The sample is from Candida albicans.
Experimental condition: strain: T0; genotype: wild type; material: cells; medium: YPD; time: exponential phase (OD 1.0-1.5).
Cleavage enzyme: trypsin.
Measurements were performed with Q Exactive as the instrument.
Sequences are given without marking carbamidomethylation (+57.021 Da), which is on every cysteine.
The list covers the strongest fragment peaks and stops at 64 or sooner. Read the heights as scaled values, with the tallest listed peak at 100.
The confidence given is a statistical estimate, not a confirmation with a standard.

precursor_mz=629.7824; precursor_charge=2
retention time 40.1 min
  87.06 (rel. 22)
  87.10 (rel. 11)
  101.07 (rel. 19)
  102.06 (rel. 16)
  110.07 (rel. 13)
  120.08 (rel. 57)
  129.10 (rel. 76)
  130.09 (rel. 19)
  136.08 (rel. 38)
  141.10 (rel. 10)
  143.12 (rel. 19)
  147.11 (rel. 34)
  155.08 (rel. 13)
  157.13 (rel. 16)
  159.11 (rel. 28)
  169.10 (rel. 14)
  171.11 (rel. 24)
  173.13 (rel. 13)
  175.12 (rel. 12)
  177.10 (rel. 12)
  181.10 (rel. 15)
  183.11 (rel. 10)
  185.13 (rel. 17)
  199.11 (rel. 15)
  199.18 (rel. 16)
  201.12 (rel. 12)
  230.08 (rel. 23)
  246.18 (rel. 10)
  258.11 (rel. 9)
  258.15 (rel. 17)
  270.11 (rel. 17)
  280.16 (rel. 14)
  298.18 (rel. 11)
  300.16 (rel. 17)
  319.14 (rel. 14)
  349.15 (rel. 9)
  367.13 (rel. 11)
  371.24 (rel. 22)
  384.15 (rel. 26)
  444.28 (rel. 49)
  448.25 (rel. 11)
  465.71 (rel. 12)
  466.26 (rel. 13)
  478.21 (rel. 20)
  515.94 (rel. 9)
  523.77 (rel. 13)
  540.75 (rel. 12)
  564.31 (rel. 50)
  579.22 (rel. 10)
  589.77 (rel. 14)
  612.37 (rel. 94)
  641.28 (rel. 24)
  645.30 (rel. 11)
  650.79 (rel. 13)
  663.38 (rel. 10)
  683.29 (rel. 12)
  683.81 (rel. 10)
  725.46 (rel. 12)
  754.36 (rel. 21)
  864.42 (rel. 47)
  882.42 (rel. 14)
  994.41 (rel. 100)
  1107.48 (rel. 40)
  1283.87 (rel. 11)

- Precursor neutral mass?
  1257.550 Da, calculated as (m/z − 1.00728) × 2.

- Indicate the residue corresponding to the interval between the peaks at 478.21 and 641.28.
  Measured gap 163.07 versus residue mass 163.06: a match to tyrosine (Y).

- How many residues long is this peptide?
  Residues: 11.

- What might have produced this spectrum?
  DGGFQIYSDEK
Probability correct: 0.99

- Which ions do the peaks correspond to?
  129.10,y1-H2O
120.08,imm. F
136.08,imm. Y
147.11,y1
641.28,y5
230.08,b3
754.36,y6
478.21,y4
130.09,y1-NH3
101.07,imm. Q
258.15,y2-H2O
102.06,imm. E
882.42,y7

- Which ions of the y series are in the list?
  y1, y4, y5, y6 and y7.

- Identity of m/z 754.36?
  m/z 754.36 is assigned as y6, that is, the last 6 residues (IYSDEK), charge 1+.